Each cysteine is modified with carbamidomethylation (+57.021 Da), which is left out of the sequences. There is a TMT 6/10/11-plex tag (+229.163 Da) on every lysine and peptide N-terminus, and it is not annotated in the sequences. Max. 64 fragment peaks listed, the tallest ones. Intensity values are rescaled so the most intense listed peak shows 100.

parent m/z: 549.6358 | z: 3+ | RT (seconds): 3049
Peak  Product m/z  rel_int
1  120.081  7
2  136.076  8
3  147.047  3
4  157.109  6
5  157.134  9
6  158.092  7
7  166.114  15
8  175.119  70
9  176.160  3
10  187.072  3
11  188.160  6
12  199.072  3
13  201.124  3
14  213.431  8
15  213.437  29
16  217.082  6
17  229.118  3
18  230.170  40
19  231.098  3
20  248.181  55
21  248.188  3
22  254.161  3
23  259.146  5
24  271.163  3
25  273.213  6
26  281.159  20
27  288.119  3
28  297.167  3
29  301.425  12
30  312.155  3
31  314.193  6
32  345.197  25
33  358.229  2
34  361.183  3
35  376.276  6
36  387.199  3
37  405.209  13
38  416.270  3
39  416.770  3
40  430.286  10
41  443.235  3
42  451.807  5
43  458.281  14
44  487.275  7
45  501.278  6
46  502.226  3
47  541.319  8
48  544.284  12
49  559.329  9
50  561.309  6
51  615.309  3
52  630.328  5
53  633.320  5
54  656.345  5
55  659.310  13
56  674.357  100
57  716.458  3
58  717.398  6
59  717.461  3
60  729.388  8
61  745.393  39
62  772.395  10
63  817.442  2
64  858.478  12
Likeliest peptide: DLTDALLDTERR (99%)
Modified residues: only the fixed ones | Elemental formula: C66[13C]4H120N19[15N]O25 | Precursor error: +1.1 ppm | Matched intensity: 67% | Bonds covered: 9 of 11 | Protein: Autophagy-related protein 2 homolog A (Atg2a, Q6P4T0) | Location: 1262-1273 | Order not shown by the fragments: L7-D8, T9-E10
Matched peaks:
175.119	y1 +R
166.114	y2++ +R
561.309	y4 +TE
281.159	y4++
487.275	y8++
345.197	b1 +D
458.281	b2 +L
559.329	b3 +T
674.357	b4 +D
745.393	b5 +A
858.478	b6 +L
157.109	y1-H2O
158.092	y1-NH3
314.193	y2-NH3
443.235	y3-NH3
544.284	y4-NH3
659.310	y5-NH3
772.395	y6-NH3
541.319	b3-H2O
656.345	b4-H2O
430.286	a2
717.398	a5
187.072	int DA
199.072	int TD-H2O
201.124	int LD-CO
217.082	int TD
229.118	int LD
231.098	int TE
288.119	int TDA
387.199	int TER
502.226	int DTER
230.170	cleaved tag

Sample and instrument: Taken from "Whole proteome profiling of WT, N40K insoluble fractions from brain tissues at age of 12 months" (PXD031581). Sample origin: Mus musculus. Experimental condition: run type: fraction series; material: hippocampus; time: 12 months of age; extract: RIPA-insoluble fraction (8 M urea, 2% SDS); tmt mix: wild type and N40K transgenic; fraction: 36. Proteolysis was carried out with trypsin. Run on Q Exactive HF, fragmented with HCD.